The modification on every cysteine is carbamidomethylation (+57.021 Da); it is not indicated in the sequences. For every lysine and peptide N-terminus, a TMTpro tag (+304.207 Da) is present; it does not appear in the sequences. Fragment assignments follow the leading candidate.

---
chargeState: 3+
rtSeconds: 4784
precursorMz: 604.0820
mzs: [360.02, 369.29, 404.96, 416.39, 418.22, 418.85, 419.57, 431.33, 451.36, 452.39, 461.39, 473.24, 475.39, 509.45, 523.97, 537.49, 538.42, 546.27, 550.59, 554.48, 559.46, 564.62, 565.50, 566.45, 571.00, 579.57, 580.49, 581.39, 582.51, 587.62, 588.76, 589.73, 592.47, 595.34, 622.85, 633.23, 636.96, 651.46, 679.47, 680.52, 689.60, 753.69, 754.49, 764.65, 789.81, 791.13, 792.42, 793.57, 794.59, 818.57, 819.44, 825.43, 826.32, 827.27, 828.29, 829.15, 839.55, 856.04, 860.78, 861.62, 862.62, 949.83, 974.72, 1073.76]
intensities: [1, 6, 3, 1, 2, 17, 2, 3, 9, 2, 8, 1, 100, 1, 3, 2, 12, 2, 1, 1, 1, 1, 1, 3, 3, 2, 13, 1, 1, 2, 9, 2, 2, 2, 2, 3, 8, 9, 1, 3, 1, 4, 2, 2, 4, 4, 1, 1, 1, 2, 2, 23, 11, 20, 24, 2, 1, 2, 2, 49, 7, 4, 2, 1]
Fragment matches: 451.36 y(1)+ +K; 538.42 y(2)+ +S; 651.46 y(3)+ +I; 861.62 y(5)+ +PI; 431.33 y(5)++; 974.72 y(6)+ +I; 537.49 y(7)++ +V; 369.29 b(1)++ +K; 418.85 b(2)++ +V; 949.83 b(3)+ +I; 475.39 b(3)++; 523.97 b(4)++ +P; 580.49 b(5)++ +I; 636.96 b(6)++ +I; 680.52 b(7)++ +S; 818.57 b(2)-H2O+; 452.39 y(1)+ M+1; 862.62 y(5)+ M+1
Sequences that fit: {"KVIPIISK": "99%"}
Formula: C67[13C]21H155N13[15N]6O19 | Calculated mass: 1809.2273 Da | Cleavages seen: 7 of 7 | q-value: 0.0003 | From protein: Formin-binding protein 1-like (FNBP1L, Q5T0N5) | Position in protein: 239-246 | Protein's organism: Homo sapiens | Precursor neutral mass: 1809.224 Da | Order not shown by the fragments: none

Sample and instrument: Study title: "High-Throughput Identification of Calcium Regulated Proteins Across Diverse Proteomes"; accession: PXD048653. The sample derives from Homo sapiens. Sample conditions: strain: HEK293T; material: cell lysate, soluble fraction after heating; treatment: thermal gradient 42-62 °C (PISA); fraction: 2. The protease used was trypsin. The mass spectrometer used was Orbitrap Eclipse, with CID as the fragmentation method. The fragment scans are low resolution (about ±0.5 m/z).